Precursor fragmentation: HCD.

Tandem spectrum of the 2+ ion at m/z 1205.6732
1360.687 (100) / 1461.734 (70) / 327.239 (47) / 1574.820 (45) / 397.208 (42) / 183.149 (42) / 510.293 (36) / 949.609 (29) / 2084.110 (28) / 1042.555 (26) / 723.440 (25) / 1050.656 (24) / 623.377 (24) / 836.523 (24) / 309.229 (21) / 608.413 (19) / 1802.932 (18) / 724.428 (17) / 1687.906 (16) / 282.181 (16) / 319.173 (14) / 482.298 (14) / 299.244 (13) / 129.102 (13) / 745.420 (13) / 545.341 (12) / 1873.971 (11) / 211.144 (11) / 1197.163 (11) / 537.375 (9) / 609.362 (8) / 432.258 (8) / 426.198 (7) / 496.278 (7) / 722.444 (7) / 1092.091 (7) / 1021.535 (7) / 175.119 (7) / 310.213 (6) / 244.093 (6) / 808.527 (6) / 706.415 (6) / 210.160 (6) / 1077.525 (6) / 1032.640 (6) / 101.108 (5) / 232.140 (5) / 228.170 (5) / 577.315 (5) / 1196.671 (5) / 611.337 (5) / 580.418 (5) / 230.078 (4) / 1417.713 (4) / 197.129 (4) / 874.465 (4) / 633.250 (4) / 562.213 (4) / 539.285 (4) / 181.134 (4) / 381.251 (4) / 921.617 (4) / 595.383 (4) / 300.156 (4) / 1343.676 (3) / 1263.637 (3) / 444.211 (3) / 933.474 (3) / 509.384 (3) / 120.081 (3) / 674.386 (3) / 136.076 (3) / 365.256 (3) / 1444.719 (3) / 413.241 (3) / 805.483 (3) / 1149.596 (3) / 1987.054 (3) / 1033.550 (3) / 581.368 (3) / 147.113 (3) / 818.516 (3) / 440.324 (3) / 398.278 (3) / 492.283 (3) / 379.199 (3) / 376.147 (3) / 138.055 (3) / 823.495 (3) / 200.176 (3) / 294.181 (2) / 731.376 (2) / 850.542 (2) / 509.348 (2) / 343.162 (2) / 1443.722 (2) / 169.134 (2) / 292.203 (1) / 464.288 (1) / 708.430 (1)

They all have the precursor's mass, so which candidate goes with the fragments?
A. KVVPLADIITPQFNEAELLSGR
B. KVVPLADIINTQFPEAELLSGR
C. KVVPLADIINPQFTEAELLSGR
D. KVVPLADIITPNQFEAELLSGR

Option D, KVVPLADIITPNQFEAELLSGR. Matched b and y ions by option: 28 for A, 25 for B, 25 for C and 30 for D.

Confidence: 0.99
Fragment assignments: {"1360.687": "y12", "1461.734": "y13", "327.239": "b3", "1574.820": "y14", "397.208": "internal PLAD", "510.293": "internal PLADI", "949.609": "b9", "2084.110": "y19", "1042.555": "y19^2", "723.440": "b7", "1050.656": "b10", "623.377": "internal PLADII", "836.523": "b8", "309.229": "b3-18", "608.413": "b6", "1802.932": "y16", "1687.906": "y15", "282.181": "internal PLA", "319.173": "y3", "299.244": "a3", "745.420": "y7", "545.341": "y5", "1873.971": "y17", "211.144": "b2-17", "1197.163": "parent-17^2", "537.375": "b5", "432.258": "y4", "1092.091": "y20^2", "1021.535": "y9", "175.119": "y1", "310.213": "b3-17", "808.527": "a8", "706.415": "b7-17", "210.160": "b2-18", "1032.640": "b10-18", "101.108": "a1", "232.140": "y2", "228.170": "b2", "1196.671": "parent-18^2", "580.418": "a6", "197.129": "internal VP", "874.465": "y8", "381.251": "internal VPLA", "921.617": "a9", "300.156": "internal LAD", "1263.637": "y11", "509.384": "a5", "120.081": "imm(F)", "674.386": "y6", "1444.719": "y13-17", "413.241": "internal LADI", "1149.596": "y10", "1987.054": "y18", "1033.550": "y19-18^2", "818.516": "b8-18", "200.176": "a2", "731.376": "y13^2", "1443.722": "y13-18", "169.134": "internal VP-28"}